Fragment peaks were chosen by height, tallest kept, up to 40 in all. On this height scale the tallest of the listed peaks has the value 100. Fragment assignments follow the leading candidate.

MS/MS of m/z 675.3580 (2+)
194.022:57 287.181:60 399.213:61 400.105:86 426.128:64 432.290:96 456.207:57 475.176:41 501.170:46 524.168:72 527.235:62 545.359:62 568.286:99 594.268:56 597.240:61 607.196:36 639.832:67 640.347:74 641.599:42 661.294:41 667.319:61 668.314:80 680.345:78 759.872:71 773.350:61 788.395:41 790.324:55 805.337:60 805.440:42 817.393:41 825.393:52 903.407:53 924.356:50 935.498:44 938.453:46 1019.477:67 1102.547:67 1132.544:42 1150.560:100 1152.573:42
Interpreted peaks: y4+ at 432.290 | y5+ at 545.359 | y7+ at 805.440 | y10+ at 1150.560 | y11++ at 639.832 | b7+ at 805.337 | b10+ at 1102.547 | y10-H2O+ at 1132.544 | b5-H2O+ at 527.235
Rank 1: AKSEEEMLAITK, 99%
PTMs: none; Chemical formula: C57H100N14O21S; Theoretical neutral mass: 1348.6908 Da; Mass error: +7.9 ppm; Explained intensity: 25%; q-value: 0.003; Neutral mass: 1348.701 Da

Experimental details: Enzyme: trypsin.